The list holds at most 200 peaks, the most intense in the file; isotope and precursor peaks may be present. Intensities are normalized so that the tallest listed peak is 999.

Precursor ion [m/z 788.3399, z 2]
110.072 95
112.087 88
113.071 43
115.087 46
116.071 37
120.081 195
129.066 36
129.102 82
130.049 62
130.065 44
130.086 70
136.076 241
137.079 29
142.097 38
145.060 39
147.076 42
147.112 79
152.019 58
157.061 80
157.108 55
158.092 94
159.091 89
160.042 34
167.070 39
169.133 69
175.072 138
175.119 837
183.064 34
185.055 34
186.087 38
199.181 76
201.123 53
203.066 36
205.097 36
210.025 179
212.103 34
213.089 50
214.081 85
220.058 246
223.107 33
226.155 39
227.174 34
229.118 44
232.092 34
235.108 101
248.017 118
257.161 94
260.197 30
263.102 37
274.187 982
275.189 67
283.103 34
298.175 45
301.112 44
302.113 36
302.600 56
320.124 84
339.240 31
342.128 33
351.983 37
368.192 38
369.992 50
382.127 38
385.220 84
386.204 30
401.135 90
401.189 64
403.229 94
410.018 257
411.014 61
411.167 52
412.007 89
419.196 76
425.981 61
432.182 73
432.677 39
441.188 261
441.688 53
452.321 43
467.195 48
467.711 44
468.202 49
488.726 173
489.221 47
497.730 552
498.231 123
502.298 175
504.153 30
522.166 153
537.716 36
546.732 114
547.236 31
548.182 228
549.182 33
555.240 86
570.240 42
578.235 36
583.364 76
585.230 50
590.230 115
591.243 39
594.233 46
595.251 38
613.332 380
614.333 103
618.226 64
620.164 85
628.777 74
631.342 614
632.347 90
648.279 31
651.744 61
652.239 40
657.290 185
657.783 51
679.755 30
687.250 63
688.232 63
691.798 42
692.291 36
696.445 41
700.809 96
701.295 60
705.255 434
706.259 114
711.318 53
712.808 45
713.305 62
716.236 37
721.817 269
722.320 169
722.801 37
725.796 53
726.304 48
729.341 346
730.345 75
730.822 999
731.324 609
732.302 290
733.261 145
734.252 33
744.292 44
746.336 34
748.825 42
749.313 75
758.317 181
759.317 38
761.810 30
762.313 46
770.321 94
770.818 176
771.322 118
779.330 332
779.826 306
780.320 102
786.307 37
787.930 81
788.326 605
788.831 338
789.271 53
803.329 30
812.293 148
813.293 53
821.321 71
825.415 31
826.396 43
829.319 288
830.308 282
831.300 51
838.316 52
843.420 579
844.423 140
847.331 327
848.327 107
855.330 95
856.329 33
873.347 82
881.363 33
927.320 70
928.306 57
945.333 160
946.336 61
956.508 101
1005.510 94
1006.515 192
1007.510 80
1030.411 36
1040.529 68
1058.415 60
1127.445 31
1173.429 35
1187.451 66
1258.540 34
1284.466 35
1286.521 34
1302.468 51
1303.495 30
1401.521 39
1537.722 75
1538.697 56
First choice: DNGMEWPDDLDLR - 90%
Calculated monoisotopic mass: 1574.6671 Da
Matched intensity: 34%
Cleavages seen: 6 of 12
From protein: Uncharacterized protein (PF3D7_1305900, Q8IEQ6)
Protein positions: 197-209
Marked peaks:
- 112.09: imm R-NH3
- 157.11: y1-H2O+
- 158.09: y1-NH3+
- 159.09: imm W
- 175.12: y1+
- 385.22: y3-H2O+
- 386.20: y3-NH3+
- 403.23: y3+
- 613.33: y5-H2O+
- 614.33: y5-H2O+ isotope
- 631.34: y5+
- 632.35: y5+ isotope
- 716.24: b6-NH3+
- 721.82: y12-H2O++
- 722.32: y12-H2O++ isotope
- 729.34: y6-NH3+
- 730.35: y6-NH3+ isotope
- 730.82: y12++
- 731.32: y12++ isotope
- 733.26: b6+
- 779.33: precursor-H2O++
- 779.83: precursor-H2O++ isotope
- 780.32: precursor-H2O++ 2nd isotope
- 812.29: b7-H2O+
- 813.29: b7-H2O+ isotope
- 825.42: y7-H2O+
- 826.40: y7-NH3+
- 830.31: b7+
- 843.42: y7+
- 844.42: y7+ isotope
- 927.32: b8-H2O+
- 928.31: b8-NH3+
- 945.33: b8+
- 946.34: b8+ isotope

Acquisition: The sample was sourced from Plasmodium falciparum 3D7. Protein cleavage by trypsin. The fragmentation method was HCD, and the measurements were made on Q Exactive HF.